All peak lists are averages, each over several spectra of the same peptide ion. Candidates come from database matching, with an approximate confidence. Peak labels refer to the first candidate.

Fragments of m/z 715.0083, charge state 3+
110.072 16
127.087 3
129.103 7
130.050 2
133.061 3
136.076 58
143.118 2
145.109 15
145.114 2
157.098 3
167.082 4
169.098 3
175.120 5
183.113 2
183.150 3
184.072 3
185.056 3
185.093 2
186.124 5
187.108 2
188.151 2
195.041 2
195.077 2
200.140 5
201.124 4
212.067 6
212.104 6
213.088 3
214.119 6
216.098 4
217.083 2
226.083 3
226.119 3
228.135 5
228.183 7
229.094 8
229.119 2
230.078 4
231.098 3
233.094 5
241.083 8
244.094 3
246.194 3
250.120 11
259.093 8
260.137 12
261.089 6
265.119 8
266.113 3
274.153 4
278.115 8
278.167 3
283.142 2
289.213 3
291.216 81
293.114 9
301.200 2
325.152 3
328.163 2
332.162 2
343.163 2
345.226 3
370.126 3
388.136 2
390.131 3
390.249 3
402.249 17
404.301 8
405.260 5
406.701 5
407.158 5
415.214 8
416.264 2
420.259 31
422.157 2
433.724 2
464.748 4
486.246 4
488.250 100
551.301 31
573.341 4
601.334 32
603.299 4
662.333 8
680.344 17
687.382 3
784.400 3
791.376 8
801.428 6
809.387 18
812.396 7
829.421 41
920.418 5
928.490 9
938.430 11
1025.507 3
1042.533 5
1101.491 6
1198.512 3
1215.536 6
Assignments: 136.076 imm Y, 145.109 intact tag, 186.124 internal NV-CO, 200.140 internal IN-CO, 201.124 internal LD-CO, 214.119 internal NV, 228.135 internal IN, 229.094 internal NN, 229.119 internal LD, 231.098 internal EE-CO, 233.094 internal EM-CO, 241.083 internal EE-H2O, 250.120 internal NY-CO, 259.093 internal EE, 260.137 b1, 261.089 internal EM, 265.119 internal YE-CO, 278.115 internal NY, 291.216 y1, 293.114 internal YE, 328.163 internal NNV, 332.162 y4-NH3^2+, 343.163 internal DIN, 345.226 a2, 370.126 internal EEE-H2O, 388.136 internal EEE, 390.131 internal EEM, 402.249 y2-H2O, 407.158 internal NYE, 420.259 y2, 422.157 internal YEE, 488.250 b3, 551.301 y3, 573.341 a4, 601.334 b4, 662.333 y4-H2O, 680.344 y4, 791.376 y5-H2O, 801.428 a6, 809.387 y5, 812.396 b6-NH3, 829.421 b6, 920.418 y6-H2O, 928.490 b7, 938.430 y6, 1025.507 b8-NH3, 1042.533 b8, 1101.491 y7, 1198.512 y8-NH3, 1215.536 y8
First choice: [iTRAQ4plex]-DLDINNVNYEEEMEK[iTRAQ4plex] (confidence 0.99)
Backbone bonds with an ion: 12 of 14; Order taken from the database: L2-D3

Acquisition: In terms of species, the sample is from Plasmodium falciparum. Dissociation method: HCD.